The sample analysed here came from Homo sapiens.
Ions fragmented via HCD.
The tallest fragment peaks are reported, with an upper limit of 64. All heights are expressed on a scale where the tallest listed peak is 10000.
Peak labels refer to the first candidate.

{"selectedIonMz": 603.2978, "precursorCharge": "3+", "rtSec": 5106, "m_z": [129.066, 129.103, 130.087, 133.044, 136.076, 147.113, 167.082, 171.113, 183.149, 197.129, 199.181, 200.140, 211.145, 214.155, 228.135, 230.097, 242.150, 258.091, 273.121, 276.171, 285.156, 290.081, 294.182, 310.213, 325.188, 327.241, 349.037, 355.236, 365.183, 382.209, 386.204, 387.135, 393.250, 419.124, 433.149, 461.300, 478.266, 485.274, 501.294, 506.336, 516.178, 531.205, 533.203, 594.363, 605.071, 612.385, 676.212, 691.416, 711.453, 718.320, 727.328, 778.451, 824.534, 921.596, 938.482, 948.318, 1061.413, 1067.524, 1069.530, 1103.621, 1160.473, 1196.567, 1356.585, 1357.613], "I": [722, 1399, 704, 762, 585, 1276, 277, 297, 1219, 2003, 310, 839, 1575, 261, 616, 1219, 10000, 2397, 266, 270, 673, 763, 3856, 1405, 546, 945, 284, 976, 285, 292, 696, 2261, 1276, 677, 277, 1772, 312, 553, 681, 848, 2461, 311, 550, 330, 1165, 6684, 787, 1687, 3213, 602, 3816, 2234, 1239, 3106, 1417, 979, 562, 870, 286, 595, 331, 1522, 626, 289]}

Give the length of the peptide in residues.
16 amino acid residues.

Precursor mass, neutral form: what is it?
1806.872 Da. Working: subtract the proton mass 1.00728 from the m/z, then multiply by 3.

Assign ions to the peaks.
{"147.113": "y1 +K", "294.182": "y2 +F", "393.250": "y3 +V", "197.129": "y3^2+", "506.336": "y4 +L", "691.416": "y6 +GQ", "778.451": "y7 +S", "938.482": "y8 +C[+57.0215]", "1067.524": "y9 +E", "1196.567": "y10 +E", "1356.585": "y11 +C[+57.0215]", "727.328": "y12^2+ +P", "129.066": "b2 +GA", "242.150": "b3 +L", "355.236": "b4 +L", "129.103": "y1-H2O", "130.087": "y1-NH3", "276.171": "y2-H2O", "718.320": "y12-H2O^2+", "214.155": "a3", "327.241": "a4", "183.149": "LP-CO internal", "211.145": "LP internal", "230.097": "PC[+57.0215]-CO internal", "258.091": "PC[+57.0215] internal", "273.121": "SGQ internal", "290.081": "C[+57.0215]E internal", "386.204": "SGQL internal", "387.135": "PC[+57.0215]E internal", "419.124": "C[+57.0215]EE internal", "433.149": "C[+57.0215]SGQ internal", "516.178": "PC[+57.0215]EE internal", "676.212": "PC[+57.0215]EEC[+57.0215] internal", "133.044": "imm(C(cam))"}

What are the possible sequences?
GALLPC[+57.0215]EEC[+57.0215]SGQLVFK 0.99

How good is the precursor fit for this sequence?
The calculated m/z equals 603.2954; accordingly, the error equals +3.9 ppm.